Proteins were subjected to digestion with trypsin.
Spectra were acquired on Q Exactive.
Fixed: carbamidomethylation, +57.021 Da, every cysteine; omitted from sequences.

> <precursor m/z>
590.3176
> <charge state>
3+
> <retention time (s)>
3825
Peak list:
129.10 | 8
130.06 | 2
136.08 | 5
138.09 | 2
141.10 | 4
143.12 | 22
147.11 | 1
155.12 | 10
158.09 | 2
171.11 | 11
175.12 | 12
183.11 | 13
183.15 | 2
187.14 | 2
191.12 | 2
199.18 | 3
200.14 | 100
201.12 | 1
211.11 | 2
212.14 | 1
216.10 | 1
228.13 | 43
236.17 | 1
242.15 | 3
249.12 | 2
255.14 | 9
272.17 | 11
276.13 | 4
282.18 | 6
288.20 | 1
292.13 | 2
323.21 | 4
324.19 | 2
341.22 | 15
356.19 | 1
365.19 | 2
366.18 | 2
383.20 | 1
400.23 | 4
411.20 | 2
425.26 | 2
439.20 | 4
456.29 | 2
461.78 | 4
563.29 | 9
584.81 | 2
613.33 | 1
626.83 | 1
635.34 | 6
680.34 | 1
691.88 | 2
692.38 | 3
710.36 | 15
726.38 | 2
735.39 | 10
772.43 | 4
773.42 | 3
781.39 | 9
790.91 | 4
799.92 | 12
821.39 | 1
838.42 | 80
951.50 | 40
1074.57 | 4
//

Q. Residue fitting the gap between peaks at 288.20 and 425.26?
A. For a gap of 137.06, the match is histidine (H), with residue mass 137.06.

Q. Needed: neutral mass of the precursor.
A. The expression (m/z − 1.00728) × 3 evaluates to 1767.931 Da.

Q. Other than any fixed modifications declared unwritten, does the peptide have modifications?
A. No reportable modification.

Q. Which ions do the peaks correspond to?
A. 175.12 (y1 +R), 288.20 (y2 +L), 425.26 (y3 +H), 461.78 (y7(2+)), 584.81 (y9(2+) +MD), 635.34 (y10(2+) +T), 691.88 (y11(2+) +L), 735.39 (y12(2+) +S), 799.92 (y13(2+) +E), 171.11 (b2 +GL), 158.09 (y1-17), 626.83 (y10-17(2+)), 726.38 (y12-18(2+)), 790.91 (y13-18(2+)), 143.12 (a2), 692.38 (y11(2+) 13C)

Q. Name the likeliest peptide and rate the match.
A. GLESLTMDREVLHLR
Probability correct: 99%
Probable co-eluting peptide: NLIGAFYQPR (2+), giving 228.13 (b2), 272.17 (y2), 341.22 (b3), 400.23 (y3), 563.29 (y4), 710.36 (y5), 781.39 (y6), 838.42 (y7), 951.50 (y8)